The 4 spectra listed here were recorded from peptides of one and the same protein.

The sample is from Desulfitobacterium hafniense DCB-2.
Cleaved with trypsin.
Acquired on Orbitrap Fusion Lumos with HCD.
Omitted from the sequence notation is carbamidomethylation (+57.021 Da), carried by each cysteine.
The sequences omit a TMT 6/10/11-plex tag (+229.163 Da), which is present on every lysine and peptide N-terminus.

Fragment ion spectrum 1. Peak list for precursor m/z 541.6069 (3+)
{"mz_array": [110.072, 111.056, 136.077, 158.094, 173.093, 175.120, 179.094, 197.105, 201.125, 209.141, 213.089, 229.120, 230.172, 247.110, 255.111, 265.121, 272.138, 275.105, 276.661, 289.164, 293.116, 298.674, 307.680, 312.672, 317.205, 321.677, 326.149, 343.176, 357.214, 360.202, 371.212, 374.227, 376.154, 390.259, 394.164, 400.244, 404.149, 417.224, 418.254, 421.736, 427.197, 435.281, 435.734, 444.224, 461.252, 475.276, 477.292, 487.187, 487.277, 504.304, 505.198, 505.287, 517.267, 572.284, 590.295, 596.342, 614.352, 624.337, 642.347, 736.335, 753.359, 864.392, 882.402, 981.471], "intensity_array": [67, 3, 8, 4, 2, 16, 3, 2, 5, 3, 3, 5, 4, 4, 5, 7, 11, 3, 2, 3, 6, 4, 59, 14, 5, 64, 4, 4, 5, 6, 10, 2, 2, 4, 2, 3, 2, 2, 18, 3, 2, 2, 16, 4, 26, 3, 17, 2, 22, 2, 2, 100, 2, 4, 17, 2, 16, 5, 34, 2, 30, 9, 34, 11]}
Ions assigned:
m/z 175.12: y1 +R
m/z 289.16: y2 +N
m/z 360.20: y3 +A
m/z 461.25: y4 +T
m/z 590.30: y5 +E
m/z 753.36: y6 +Y
m/z 882.40: y7 +E
m/z 981.47: y8 +V
m/z 317.21: b1 +S
m/z 418.25: b2 +T
m/z 505.29: b3 +S
m/z 642.35: b4 +H
m/z 321.68: b4^2
m/z 371.21: b5^2 +V
m/z 435.73: b6^2 +E
m/z 517.27: b7^2 +Y
m/z 158.09: y1-17
m/z 272.14: y2-17
m/z 343.18: y3-17
m/z 444.22: y4-17
m/z 572.28: y5-18
m/z 736.34: y6-17
m/z 864.39: y7-18
m/z 400.24: b2-18
m/z 487.28: b3-18
m/z 624.34: b4-18
m/z 312.67: b4-18^2
m/z 390.26: a2
m/z 477.29: a3
m/z 614.35: a4
m/z 173.09: internal TA
m/z 201.13: internal VE-28
m/z 229.12: internal VE
m/z 265.12: internal EY-28
m/z 275.11: internal EY-18
m/z 293.12: internal EY
m/z 326.15: internal TSH
m/z 376.15: internal YET-18
m/z 394.16: internal YET
m/z 110.07: immonium H
m/z 136.08: immonium Y
m/z 230.17: cleaved tag
Possible peptides:
  STSHVEYETANR: firm

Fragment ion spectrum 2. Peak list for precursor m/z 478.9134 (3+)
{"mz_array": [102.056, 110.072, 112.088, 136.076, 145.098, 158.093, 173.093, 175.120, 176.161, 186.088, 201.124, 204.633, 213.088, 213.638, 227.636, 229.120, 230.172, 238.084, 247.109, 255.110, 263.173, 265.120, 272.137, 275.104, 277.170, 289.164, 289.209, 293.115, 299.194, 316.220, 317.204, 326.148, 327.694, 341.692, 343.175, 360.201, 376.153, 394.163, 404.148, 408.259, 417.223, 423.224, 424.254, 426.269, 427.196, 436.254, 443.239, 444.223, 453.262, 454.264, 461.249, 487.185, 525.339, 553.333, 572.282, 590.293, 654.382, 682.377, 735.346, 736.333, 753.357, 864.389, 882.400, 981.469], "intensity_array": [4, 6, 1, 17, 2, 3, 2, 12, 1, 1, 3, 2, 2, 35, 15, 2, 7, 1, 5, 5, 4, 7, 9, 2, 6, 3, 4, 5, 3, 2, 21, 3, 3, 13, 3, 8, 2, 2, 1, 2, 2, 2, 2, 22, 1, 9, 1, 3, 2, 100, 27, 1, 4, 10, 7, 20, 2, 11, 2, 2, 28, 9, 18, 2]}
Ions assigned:
m/z 175.12: y1 +R
m/z 289.16: y2 +N
m/z 360.20: y3 +A
m/z 461.25: y4 +T
m/z 590.29: y5 +E
m/z 753.36: y6 +Y
m/z 882.40: y7 +E
m/z 981.47: y8 +V
m/z 317.20: b1 +S
m/z 454.26: b2 +H
m/z 227.64: b2^2
m/z 553.33: b3 +V
m/z 277.17: b3^2
m/z 682.38: b4 +E
m/z 341.69: b4^2
m/z 423.22: b5^2 +Y
m/z 158.09: y1-17
m/z 272.14: y2-17
m/z 343.18: y3-17
m/z 443.24: y4-18
m/z 444.22: y4-17
m/z 572.28: y5-18
m/z 735.35: y6-18
m/z 736.33: y6-17
m/z 864.39: y7-18
m/z 436.25: b2-18
m/z 289.21: a1
m/z 426.27: a2
m/z 525.34: a3
m/z 654.38: a4
m/z 145.10: internal TA-28
m/z 173.09: internal TA
m/z 186.09: internal AN
m/z 201.12: internal VE-28
m/z 229.12: internal VE
m/z 265.12: internal EY-28
m/z 275.10: internal EY-18
m/z 293.12: internal EY
m/z 376.15: internal YET-18
m/z 394.16: internal YET
m/z 102.06: immonium E
m/z 110.07: immonium H
m/z 112.09: immonium R-17
m/z 136.08: immonium Y
m/z 230.17: cleaved tag
Possible peptides:
  SHVEYETANR: firm

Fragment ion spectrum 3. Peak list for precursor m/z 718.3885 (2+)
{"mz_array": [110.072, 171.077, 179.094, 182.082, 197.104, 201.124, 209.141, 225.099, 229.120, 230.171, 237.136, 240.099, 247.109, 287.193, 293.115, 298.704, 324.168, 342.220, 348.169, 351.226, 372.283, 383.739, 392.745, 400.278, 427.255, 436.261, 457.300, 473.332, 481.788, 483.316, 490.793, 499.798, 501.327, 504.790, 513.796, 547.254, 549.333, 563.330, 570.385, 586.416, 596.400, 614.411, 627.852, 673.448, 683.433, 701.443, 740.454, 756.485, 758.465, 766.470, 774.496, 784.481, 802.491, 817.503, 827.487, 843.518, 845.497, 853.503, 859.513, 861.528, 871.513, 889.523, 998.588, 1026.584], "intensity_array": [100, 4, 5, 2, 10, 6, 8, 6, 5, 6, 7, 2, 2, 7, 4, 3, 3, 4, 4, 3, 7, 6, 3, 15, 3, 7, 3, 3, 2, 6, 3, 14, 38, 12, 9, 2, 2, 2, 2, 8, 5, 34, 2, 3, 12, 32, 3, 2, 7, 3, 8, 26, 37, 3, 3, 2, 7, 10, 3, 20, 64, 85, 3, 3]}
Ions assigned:
m/z 182.08: y1 +Y
m/z 547.25: y4 +HVE
m/z 287.19: b1 +G
m/z 400.28: b2 +I
m/z 501.33: b3 +T
m/z 614.41: b4 +I
m/z 701.44: b5 +S
m/z 802.49: b6 +T
m/z 889.52: b7 +S
m/z 1026.58: b8 +H
m/z 513.80: b8^2
m/z 563.33: b9^2 +V
m/z 627.85: b10^2 +E
m/z 293.12: y2-18
m/z 483.32: b3-18
m/z 596.40: b4-18
m/z 683.43: b5-18
m/z 784.48: b6-18
m/z 871.51: b7-18
m/z 504.79: b8-18^2
m/z 372.28: a2
m/z 473.33: a3
m/z 586.42: a4
m/z 673.45: a5
m/z 774.50: a6
m/z 861.53: a7
m/z 998.59: a8
m/z 197.10: internal SH-28
m/z 201.12: internal IS
m/z 209.14: internal HV-28
m/z 225.10: internal SH
m/z 229.12: internal VE
m/z 237.14: internal HV
m/z 324.17: internal SHV
m/z 110.07: immonium H
m/z 230.17: cleaved tag
Possible peptides:
  GITISTSHVEY: firm

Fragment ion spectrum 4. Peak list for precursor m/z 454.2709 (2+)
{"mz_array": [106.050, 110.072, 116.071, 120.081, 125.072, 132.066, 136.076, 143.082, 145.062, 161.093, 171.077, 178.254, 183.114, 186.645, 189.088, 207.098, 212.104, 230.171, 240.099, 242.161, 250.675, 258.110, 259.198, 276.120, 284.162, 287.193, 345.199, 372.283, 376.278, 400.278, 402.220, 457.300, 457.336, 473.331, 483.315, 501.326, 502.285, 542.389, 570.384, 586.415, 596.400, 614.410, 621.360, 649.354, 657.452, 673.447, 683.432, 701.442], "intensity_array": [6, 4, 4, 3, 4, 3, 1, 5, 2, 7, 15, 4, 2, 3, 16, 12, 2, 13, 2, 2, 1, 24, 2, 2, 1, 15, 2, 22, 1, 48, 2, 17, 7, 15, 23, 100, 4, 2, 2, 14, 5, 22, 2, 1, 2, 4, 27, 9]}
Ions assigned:
m/z 106.05: y1 +S
m/z 207.10: y2 +T
m/z 287.19: b1 +G
m/z 400.28: b2 +I
m/z 501.33: b3 +T
m/z 614.41: b4 +I
m/z 701.44: b5 +S
m/z 189.09: y2-18
m/z 276.12: y3-18
m/z 483.32: b3-18
m/z 596.40: b4-18
m/z 683.43: b5-18
m/z 259.20: a1
m/z 372.28: a2
m/z 473.33: a3
m/z 586.42: a4
m/z 673.45: a5
m/z 230.17: cleaved tag
Possible peptides:
  GITISTS: firm

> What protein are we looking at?
Elongation factor Tu (tuf, B8G1W4).

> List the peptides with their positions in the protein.
GITISTS (60-66), GITISTSHVEY (60-70), STSHVEYETANR (64-75), SHVEYETANR (66-75).

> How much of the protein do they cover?
The sequence coverage is 16 of 400 residues, equal to 4%.